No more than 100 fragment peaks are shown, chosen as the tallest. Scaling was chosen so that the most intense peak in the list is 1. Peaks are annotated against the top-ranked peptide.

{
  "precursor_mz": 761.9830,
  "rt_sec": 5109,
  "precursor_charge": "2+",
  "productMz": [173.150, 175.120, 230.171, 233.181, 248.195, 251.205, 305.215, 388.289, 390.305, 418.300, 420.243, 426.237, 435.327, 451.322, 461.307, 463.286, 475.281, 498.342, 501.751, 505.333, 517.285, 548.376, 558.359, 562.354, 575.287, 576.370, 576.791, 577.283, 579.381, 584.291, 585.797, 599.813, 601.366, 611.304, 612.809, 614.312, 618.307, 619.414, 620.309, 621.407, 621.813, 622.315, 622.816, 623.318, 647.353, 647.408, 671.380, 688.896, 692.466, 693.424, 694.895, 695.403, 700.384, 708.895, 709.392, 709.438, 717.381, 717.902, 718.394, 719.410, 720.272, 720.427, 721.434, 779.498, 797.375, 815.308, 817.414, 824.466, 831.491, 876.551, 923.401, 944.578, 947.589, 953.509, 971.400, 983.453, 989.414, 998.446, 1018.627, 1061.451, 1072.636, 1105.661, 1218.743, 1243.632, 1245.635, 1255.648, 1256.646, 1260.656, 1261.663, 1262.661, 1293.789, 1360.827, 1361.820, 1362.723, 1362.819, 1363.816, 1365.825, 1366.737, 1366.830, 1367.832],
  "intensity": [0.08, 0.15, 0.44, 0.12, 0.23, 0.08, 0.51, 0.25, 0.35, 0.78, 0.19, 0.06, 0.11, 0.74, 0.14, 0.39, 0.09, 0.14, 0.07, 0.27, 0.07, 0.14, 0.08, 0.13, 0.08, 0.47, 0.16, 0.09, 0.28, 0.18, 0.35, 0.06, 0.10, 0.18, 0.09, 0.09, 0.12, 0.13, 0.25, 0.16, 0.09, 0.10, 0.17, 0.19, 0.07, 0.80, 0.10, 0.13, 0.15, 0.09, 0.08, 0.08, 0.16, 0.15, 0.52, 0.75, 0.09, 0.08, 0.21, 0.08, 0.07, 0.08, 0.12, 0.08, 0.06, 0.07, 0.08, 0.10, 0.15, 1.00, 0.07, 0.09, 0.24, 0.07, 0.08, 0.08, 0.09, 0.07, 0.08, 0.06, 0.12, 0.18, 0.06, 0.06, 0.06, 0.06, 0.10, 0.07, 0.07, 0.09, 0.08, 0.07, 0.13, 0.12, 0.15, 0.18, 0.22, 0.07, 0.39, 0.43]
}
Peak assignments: intact tag (305.215); a1 (390.305); b1 (418.300); internal PSLQ (426.237); y1 (451.322); b2 (505.333); a3 (548.376); b3-H2O (558.359); y2-NH3 (562.354); b3 (576.370); y2 (579.381); a4 (619.414); b4 (647.408); y3 (692.466); y4 (779.498); b6 (831.491); y5 (876.551); b7 (944.578); y6 (947.589); y7 (1018.627); b8 (1072.636); y8 (1105.661)
Putative peptide: [TMTpro]-LSAAPSLQK[TMTpro]
Est. probability: 0.99
Competing matches: none
PTMs: a TMTpro tag on the N-terminus and a TMTpro tag on K9
Formula: C56[13C]14H121N13[15N]4O19
Monoisotopic mass: 1521.9376 Da
Precursor error: +9.1 ppm
Bond coverage: 8 of 8
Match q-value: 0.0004
From protein: Microtubule-associated serine/threonine-protein kinase 4 (Mast4, Q811L6)
Measured neutral mass: 1521.951 Da

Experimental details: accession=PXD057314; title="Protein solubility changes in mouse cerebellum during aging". organism=Mus musculus. Sample conditions: run type: fraction series; material: cerebellum; fraction: 20. For digestion, trypsin was used. The fragmentation method was HCD, and the measurements were made on Orbitrap Exploris 480.